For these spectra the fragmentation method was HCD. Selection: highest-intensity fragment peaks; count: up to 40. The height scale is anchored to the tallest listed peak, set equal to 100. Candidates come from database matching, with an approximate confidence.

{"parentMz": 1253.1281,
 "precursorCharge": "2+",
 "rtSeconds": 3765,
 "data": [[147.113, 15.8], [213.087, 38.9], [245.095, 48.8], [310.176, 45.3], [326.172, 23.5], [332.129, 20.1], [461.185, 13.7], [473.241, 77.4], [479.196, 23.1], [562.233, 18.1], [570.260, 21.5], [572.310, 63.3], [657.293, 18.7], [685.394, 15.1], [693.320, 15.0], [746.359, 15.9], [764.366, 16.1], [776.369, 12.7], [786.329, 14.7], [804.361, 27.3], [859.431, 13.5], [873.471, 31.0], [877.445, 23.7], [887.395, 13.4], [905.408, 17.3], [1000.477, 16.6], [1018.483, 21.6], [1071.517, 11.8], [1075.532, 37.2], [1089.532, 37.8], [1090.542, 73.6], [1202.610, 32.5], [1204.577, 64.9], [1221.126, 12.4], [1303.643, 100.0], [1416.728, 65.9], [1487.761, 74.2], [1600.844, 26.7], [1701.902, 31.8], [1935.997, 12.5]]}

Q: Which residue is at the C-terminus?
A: K = lysine.

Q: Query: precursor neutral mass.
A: Take the m/z, subtract 1.00728, multiply what remains by 2, and you get 2504.242 Da.

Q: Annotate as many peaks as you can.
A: 147.113 (y1), 213.087 (b2), 245.095 (internal PM(ox)), 310.176 (y2), 326.172 (b3), 332.129 (internal PM(ox)S), 473.241 (y3), 479.196 (internal PM(ox)SF), 570.260 (b5), 572.310 (y4), 657.293 (b6), 685.394 (y5), 776.369 (a7), 804.361 (b7), 873.471 (y7), 887.395 (b8-H2O), 905.408 (b8), 1000.477 (b9-H2O), 1018.483 (b9), 1071.517 (b10-H2O), 1075.532 (y9), 1089.532 (b10), 1090.542 (y19++), 1202.610 (b11), 1204.577 (y10), 1221.126 (precursor-CH4SO++), 1303.643 (y11), 1416.728 (y12), 1487.761 (y13), 1600.844 (y14), 1701.902 (y15), 1935.997 (y17)

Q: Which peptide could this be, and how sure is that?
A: PDLPM(ox)SFTLAIVESDSTIVYYK
Certainty: 0.99
Other candidates: none in contention

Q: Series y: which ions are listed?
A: y1, y2, y3, y4, y5, y7, y9, y10, y11, y12, y13, y14, y15, y17 and y19.

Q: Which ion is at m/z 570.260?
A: m/z 570.260 is assigned as b5, that is, the first 5 residues (PDLPM), charge 1+.

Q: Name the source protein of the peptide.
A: tRNA-splicing endonuclease subunit Sen15 (TSEN15, Q8WW01), residues 133 to 154.

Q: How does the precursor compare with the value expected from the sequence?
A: Theoretical m/z 1253.1271; mass error +0.8 ppm.